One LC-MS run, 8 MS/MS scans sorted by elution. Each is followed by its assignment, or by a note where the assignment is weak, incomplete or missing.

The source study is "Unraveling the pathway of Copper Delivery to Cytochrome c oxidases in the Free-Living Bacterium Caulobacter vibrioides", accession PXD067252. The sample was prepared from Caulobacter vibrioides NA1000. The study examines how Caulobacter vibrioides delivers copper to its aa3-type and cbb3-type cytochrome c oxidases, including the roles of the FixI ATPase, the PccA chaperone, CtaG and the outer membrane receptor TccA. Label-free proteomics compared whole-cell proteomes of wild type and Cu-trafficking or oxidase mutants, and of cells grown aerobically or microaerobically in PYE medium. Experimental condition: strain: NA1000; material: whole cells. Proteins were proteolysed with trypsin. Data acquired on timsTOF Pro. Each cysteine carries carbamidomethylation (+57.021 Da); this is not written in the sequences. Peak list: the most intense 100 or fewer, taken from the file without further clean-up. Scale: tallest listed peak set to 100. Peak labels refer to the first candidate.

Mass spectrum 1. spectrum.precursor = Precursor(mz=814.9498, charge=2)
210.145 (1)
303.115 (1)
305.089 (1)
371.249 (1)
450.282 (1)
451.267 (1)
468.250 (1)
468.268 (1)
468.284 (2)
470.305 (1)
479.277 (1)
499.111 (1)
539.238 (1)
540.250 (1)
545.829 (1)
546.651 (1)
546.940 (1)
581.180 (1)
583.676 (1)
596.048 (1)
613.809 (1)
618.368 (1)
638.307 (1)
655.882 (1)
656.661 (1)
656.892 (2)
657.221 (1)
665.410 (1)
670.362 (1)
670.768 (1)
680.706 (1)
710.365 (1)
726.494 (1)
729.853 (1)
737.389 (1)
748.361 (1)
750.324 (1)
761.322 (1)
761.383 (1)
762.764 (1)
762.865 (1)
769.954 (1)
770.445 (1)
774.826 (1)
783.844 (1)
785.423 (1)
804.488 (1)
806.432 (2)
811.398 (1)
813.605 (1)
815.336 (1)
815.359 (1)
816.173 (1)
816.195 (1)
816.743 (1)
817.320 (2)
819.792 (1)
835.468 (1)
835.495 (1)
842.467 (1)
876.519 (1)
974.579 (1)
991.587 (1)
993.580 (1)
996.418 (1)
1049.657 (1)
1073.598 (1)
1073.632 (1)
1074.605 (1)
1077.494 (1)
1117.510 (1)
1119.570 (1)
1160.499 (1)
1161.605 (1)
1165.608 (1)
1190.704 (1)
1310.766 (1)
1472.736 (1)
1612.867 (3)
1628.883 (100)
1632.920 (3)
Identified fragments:
y4: 468.284
y9: 991.587
y10^2+: 545.829
b3: 303.115
b5: 539.238
b6: 638.307
b11: 1161.605
y4-H2O: 450.282
y4-NH3: 451.267
y10-NH3: 1073.632
parent-NH3^2+: 806.432
parent: 1628.883
Best hit: ACAHVVGNPVRPPVR
Confidence: 60%
Precursor neutral mass: 1627.885 Da

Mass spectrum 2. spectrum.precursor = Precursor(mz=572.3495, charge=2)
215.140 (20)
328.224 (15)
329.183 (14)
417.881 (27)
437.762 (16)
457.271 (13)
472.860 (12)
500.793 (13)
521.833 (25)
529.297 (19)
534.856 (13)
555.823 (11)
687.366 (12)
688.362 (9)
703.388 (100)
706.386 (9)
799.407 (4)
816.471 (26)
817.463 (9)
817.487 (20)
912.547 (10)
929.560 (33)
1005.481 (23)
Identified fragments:
y7: 703.388
y8: 816.471
y9: 929.560
b2: 215.140
b3: 328.224
int LSAG: 329.183
Best hit: TLILSAGQGKR
Confidence: 90%
Precursor mass error: +6.4 ppm
Explained intensity: 46%
Taxon: Caulobacter vibrioides
Precursor neutral mass: 1142.684 Da

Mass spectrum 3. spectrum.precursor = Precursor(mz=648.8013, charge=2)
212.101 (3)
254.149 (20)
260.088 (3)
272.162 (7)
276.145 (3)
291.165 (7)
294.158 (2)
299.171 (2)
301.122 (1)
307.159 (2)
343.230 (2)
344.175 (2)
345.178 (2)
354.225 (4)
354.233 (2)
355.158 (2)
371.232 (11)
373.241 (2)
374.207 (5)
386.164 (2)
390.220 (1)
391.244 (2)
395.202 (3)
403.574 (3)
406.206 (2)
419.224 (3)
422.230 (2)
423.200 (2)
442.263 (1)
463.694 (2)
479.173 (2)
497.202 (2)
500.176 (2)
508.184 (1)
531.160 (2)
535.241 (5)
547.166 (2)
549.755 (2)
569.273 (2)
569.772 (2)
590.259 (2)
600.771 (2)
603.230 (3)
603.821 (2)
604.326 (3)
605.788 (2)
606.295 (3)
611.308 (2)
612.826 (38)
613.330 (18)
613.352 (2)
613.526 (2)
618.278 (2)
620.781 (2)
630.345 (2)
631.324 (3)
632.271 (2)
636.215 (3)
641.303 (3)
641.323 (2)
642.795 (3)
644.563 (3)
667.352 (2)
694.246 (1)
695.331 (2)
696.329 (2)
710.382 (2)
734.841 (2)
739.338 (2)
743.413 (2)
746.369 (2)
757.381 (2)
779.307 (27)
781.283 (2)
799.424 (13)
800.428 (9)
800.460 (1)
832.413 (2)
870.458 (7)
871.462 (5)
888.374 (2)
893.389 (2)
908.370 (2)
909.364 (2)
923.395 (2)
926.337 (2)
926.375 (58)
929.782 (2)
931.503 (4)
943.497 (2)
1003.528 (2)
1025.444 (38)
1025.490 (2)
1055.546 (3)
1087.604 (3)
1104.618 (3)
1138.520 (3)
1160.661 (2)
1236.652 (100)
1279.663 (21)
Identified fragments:
y3: 291.165
y5: 535.241
y7: 779.307
y8: 926.375
y8^2+: 463.694
y9: 1025.444
y10: 1138.520
b3: 272.162
b4: 371.232
y8-H2O: 908.370
y8-NH3: 909.364
b3-H2O: 254.149
int DGS: 260.088
Best hit: GTIVFEDEDGSK
Confidence: 99%
Precursor mass error: -0.1 ppm
Explained intensity: 32%
Taxon: Caulobacter vibrioides
Precursor neutral mass: 1295.588 Da

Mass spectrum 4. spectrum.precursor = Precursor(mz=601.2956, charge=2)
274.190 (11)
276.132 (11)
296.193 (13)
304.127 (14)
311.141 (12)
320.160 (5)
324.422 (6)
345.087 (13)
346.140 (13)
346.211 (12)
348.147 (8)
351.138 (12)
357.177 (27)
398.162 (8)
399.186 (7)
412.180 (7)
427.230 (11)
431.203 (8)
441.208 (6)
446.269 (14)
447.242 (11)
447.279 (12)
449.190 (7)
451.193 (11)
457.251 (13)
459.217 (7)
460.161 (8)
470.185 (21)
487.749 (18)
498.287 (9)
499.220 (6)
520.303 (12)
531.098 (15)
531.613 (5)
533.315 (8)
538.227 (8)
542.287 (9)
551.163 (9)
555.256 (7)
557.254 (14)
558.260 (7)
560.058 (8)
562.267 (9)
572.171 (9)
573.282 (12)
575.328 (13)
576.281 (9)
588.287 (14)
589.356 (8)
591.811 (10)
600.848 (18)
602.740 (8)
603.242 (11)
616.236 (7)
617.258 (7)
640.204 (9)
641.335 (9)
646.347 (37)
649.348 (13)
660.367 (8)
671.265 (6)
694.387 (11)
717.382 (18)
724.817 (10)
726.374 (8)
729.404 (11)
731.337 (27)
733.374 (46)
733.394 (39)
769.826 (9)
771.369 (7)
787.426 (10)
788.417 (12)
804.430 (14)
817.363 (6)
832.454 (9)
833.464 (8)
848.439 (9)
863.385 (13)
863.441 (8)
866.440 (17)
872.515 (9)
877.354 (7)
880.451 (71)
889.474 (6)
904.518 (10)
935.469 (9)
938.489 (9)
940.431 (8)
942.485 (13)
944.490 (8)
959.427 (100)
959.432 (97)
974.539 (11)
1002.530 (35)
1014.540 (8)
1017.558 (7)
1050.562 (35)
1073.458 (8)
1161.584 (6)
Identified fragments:
y4: 446.269
y6: 646.347
y7: 733.374
y8: 880.451
y8-NH3: 863.441
b3-H2O: 304.127
b4-H2O: 451.193
b5-H2O: 538.227
Best hit: GTYFSAESALR
Confidence: 90%
Precursor mass error: -0.7 ppm
Explained intensity: 15%
Taxon: Caulobacter vibrioides
Precursor neutral mass: 1200.577 Da

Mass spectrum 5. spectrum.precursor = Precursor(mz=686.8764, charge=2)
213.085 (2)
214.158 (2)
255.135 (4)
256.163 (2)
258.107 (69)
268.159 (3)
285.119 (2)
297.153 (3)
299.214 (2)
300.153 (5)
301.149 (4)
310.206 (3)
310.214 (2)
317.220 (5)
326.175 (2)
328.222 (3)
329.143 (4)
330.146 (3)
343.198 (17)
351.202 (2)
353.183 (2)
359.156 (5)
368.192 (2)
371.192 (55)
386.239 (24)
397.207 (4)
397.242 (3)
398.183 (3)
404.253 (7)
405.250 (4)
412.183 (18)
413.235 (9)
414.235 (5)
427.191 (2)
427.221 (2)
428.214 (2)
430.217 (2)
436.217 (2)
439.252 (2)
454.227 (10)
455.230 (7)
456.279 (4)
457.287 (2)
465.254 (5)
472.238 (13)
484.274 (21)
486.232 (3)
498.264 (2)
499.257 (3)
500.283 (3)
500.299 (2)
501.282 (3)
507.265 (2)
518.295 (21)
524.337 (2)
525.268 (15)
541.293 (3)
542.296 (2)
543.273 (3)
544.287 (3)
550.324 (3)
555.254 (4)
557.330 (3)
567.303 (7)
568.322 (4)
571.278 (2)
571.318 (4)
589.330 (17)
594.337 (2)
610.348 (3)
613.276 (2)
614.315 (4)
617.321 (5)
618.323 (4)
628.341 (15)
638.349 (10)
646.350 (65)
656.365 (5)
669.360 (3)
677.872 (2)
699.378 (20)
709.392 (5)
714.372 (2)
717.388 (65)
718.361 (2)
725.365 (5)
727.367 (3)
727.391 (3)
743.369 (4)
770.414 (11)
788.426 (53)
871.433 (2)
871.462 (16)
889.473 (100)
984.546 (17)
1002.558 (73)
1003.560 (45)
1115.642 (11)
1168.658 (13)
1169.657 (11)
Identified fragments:
y3: 317.220
y4: 404.253
y5: 518.295
y6: 589.330
y7: 646.350
y8: 717.388
y9: 788.426
y10: 889.473
y11: 1002.558
y12: 1115.642
b3: 258.107
b4: 371.192
b5: 484.274
b7: 656.365
b8: 727.391
y4-H2O: 386.239
y5-H2O: 500.283
y6-H2O: 571.318
y7-H2O: 628.341
y8-H2O: 699.378
y9-H2O: 770.414
y10-H2O: 871.462
y11-H2O: 984.546
y13-H2O: 1168.658
b4-H2O: 353.183
b7-H2O: 638.349
b8-H2O: 709.392
a4: 343.198
a5: 456.279
parent-H2O^2+: 677.872
int AAI: 256.163
int TAAG: 301.149
int ILT-H2O: 310.214
int ILT: 328.222
a5 isotope: 457.287
y11 isotope: 1003.560
y13-H2O isotope: 1169.657
Best hit: DAAILTAAGANSGLK
Confidence: 99%
Precursor mass error: +1.8 ppm
Explained intensity: 77%
Taxon: Caulobacter vibrioides
Precursor neutral mass: 1371.738 Da

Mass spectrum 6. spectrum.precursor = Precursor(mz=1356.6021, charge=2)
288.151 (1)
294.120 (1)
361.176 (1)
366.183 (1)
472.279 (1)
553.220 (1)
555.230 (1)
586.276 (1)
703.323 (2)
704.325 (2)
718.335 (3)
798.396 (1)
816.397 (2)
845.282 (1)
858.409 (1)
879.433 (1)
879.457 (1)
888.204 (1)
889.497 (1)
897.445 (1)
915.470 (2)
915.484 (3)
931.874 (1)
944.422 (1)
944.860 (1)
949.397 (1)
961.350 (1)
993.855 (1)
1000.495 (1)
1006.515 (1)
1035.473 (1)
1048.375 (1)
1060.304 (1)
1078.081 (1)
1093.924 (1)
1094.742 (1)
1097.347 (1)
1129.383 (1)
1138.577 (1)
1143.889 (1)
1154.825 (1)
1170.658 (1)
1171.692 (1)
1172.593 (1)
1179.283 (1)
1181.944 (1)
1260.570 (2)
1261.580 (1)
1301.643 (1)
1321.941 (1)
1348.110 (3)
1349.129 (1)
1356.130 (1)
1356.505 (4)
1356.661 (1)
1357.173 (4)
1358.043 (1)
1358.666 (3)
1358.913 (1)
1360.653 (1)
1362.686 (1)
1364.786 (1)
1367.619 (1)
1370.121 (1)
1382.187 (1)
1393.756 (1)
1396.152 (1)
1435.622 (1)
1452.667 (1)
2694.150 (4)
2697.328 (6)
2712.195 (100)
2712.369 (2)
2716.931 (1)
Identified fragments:
y6: 718.335
y11: 1260.570
b8: 703.323
b9: 816.397
b10: 915.484
b15: 1452.667
b9-H2O: 798.396
parent-NH3^2+: 1348.110
parent: 2712.195
b8 isotope: 704.325
y11 isotope: 1261.580
Best hit: ASEGGSTLLVSYDGDPECGVEIDGER
Confidence: 60%
Precursor neutral mass: 2711.190 Da

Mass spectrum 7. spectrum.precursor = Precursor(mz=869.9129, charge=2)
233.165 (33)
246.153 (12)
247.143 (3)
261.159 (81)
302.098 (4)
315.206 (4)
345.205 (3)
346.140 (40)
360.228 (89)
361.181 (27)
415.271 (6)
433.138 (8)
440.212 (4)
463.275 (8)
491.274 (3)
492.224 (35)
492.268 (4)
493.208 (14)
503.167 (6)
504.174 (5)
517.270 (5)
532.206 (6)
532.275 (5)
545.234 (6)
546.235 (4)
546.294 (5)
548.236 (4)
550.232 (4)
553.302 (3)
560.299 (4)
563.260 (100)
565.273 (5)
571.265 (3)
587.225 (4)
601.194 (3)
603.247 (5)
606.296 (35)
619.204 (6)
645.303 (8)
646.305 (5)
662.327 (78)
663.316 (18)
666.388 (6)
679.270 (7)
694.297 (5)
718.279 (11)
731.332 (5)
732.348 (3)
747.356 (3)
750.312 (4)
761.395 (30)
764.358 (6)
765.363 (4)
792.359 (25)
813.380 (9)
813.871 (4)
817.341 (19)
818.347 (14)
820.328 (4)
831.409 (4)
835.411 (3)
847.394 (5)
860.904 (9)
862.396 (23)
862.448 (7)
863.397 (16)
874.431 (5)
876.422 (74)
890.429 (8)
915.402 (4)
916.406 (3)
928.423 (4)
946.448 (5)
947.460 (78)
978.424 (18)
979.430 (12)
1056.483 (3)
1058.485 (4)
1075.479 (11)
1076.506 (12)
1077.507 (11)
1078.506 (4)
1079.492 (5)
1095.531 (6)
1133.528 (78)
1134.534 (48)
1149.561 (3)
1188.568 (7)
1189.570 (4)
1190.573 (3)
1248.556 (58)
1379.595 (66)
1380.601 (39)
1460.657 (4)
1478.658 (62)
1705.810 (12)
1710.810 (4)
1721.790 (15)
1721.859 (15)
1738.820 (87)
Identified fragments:
y2: 246.153
y3: 361.181
y4: 492.224
y5: 563.260
y6: 662.327
y7: 761.395
y8: 876.422
y9: 947.460
y10: 1076.506
y11: 1133.528
y12: 1248.556
y13: 1379.595
y14: 1478.658
b2: 261.159
b3: 360.228
b4: 491.274
b5: 606.296
b6: 663.316
b7: 792.359
b9: 978.424
y10-H2O: 1058.485
y14-H2O: 1460.657
b6-H2O: 645.303
a2: 233.165
a4: 463.275
parent-H2O^2+: 860.904
parent: 1738.820
int FV: 247.143
int DGE: 302.098
int VMD: 346.140
int MDGE: 433.138
int FVMD: 493.208
b6-H2O isotope: 646.305
b9 isotope: 979.430
y10 isotope: 1077.507
y10 2nd isotope: 1078.506
y11 isotope: 1134.534
y13 isotope: 1380.601
Best hit: IFVMDGEADVVAMDAR
Confidence: 99%
Precursor mass error: +2.7 ppm
Explained intensity: 78%
Taxon: Caulobacter vibrioides
Precursor neutral mass: 1737.811 Da

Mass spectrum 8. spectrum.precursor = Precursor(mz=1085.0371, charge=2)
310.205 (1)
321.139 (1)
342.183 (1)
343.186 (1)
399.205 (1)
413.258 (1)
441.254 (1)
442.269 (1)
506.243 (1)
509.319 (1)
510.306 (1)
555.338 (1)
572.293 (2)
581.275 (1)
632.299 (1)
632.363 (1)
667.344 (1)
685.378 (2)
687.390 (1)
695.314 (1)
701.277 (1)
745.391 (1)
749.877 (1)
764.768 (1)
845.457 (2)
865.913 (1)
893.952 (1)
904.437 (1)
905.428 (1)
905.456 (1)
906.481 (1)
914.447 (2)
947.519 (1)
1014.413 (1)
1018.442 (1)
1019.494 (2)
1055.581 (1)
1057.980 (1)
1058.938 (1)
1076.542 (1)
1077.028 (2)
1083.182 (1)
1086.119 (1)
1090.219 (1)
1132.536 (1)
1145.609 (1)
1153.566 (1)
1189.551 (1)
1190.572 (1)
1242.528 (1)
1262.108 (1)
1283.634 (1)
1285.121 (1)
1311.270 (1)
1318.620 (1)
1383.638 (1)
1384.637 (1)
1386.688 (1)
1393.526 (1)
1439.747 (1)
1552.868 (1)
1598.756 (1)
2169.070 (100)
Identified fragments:
y4: 506.243
y8: 904.437
y10: 1132.536
y11: 1189.551
y13: 1383.638
y17^2+: 914.447
b3: 342.183
b4: 441.254
b5: 572.293
b6: 685.378
y17-H2O^2+: 905.428
b10-H2O: 1019.494
a4: 413.258
parent-NH3^2+: 1076.542
parent: 2169.070
y13 isotope: 1384.637
Best hit: MPIVMITGHGDIPMAVEAMR
Confidence: 90%
Precursor mass error: -0.8 ppm
Explained intensity: 74%
Taxon: Caulobacter vibrioides
Precursor neutral mass: 2168.060 Da